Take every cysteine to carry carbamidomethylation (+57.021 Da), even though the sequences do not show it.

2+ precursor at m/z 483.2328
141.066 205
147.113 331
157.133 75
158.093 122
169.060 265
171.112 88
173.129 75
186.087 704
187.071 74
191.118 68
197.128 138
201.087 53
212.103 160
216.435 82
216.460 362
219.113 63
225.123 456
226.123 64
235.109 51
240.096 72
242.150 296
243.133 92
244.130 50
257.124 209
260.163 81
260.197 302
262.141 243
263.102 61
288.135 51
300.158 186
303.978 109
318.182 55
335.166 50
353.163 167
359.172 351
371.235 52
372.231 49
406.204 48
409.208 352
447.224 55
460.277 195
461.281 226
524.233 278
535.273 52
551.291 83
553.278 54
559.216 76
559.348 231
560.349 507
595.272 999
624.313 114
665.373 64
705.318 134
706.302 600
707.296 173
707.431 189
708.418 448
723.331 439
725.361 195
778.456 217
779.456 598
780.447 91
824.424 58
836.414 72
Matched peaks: {"147.113": "y1", "262.141": "y2", "409.208": "y3", "524.233": "y4", "595.272": "y5", "723.331": "y6", "836.414": "y7", "243.133": "b2", "244.130": "y2-H2O", "705.318": "y6-H2O", "706.302": "y6-NH3", "353.163": "y6-H2O++", "225.123": "b2-H2O"}
Interpretation: (ac)-SLQADFDK
Conf.: 99%
PTMs: acetylation on the N-terminus
Formula: C42H64N10O16
Calculated monoisotopic mass: 964.4502 Da
Share of listed intensity explained: 34%
Cleavages seen: 7 of 7
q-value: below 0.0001
Source protein: Acyl-CoA-binding domain-containing protein 7 (ACBD7, Q3SZF0)
Residues: 2-9
Measured neutral mass: 964.451 Da

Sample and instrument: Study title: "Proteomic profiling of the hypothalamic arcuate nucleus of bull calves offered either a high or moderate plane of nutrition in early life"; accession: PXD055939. The biological source of the sample is Bos taurus. Experimental condition: material: hypothalamic arcuate nucleus. The protein sample was treated with trypsin for digestion. The measurements used Q Exactive HF as the mass spectrometer and HCD for fragmentation.